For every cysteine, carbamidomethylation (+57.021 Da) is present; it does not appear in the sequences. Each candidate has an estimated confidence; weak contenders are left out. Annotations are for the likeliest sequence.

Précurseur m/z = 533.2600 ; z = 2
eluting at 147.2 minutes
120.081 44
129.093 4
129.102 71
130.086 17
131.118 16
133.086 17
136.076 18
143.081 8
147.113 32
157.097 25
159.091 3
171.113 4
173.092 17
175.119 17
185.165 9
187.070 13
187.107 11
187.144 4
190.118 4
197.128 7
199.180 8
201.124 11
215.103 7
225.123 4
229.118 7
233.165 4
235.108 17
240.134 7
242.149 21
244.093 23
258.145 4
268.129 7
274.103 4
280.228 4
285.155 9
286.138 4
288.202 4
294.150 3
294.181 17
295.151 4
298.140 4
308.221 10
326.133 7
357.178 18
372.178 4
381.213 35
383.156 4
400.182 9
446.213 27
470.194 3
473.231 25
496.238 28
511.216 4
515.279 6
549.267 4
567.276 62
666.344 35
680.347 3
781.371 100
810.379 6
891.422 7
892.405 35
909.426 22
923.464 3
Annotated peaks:
147.113	y1
294.181	y2
381.213	y3
496.238	y4
567.276	y5
666.344	y6
781.371	y7
909.426	y8
157.097	b1
285.155	b2
400.182	b3
130.086	y1-NH3
549.267	y5-H2O
891.422	y8-H2O
892.405	y8-NH3
446.213	y8-H2O++
268.129	b2-NH3
383.156	b3-NH3
129.102	a1
171.113	internal VA
187.070	internal AD
187.107	internal DV-CO
215.103	internal DV
235.108	internal SF
244.093	internal QD
274.103	internal ADS
286.138	internal DVA
120.081	immonium F
Best hit: [Carbamyl]-LQDVADSFK - 99%
Theoretical neutral mass: 1064.5138 Da
Bond coverage: 8 of 8
Observed mass: 1064.505 Da
Order not fixed by the main ion series: none

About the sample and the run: Sample source (organism): Homo sapiens. Sample conditions: run type: fraction series; strain: HEK293; material: cells; dose: 250 µg peptide; fraction: 01. Enzymatic digestion was performed using trypsin. Fragmentation mode: HCD.